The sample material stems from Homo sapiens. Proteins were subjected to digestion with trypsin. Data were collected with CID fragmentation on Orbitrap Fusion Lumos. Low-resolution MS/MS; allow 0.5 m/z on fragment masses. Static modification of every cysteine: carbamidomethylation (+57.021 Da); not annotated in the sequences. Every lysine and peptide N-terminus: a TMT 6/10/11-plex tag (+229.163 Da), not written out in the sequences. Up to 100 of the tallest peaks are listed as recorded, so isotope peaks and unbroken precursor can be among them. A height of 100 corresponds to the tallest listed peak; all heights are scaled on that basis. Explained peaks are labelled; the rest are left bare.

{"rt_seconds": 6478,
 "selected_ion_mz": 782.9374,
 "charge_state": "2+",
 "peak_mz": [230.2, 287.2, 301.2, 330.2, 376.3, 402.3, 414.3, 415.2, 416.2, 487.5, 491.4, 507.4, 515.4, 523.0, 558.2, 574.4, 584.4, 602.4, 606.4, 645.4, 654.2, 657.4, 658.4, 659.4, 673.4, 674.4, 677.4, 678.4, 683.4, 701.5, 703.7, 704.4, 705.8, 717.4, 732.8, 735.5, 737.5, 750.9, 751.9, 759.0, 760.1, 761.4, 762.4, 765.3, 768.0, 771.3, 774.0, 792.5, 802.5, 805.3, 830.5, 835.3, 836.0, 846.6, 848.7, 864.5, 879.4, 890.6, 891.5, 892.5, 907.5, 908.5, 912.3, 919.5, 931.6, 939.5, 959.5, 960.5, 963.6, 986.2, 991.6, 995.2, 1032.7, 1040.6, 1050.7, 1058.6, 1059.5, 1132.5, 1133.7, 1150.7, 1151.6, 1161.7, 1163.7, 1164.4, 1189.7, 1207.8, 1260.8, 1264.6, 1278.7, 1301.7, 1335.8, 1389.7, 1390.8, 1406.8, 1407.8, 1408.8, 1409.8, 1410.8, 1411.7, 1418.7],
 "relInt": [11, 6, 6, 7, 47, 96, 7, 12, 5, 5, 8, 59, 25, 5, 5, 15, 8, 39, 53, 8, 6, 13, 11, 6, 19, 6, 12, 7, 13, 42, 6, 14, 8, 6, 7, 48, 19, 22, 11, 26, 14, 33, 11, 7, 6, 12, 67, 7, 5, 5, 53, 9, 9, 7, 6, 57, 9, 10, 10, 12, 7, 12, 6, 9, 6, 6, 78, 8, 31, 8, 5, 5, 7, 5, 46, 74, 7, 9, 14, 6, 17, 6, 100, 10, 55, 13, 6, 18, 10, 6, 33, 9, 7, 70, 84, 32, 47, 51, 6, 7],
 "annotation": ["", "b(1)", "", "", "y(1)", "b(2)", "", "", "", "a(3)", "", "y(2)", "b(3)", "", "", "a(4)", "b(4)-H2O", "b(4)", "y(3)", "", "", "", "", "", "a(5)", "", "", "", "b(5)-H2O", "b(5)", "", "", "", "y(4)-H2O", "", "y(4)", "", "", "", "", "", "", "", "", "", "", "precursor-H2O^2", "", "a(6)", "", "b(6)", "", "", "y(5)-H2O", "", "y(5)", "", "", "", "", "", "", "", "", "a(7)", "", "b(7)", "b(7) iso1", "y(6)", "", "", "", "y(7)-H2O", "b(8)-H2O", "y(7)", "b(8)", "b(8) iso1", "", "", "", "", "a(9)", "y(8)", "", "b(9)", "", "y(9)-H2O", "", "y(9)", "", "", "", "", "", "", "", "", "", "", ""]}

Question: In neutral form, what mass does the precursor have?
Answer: Neutral mass: 1563.860 Da; formula: (m/z − 1.00728) × 2.

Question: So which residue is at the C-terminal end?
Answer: Residue: lysine (K).

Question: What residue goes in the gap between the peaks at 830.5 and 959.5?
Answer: For a gap of 129.0, the match is glutamate (E), with residue mass 129.0.

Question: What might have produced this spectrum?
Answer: GDLSVEEVMK
P(correct): 99%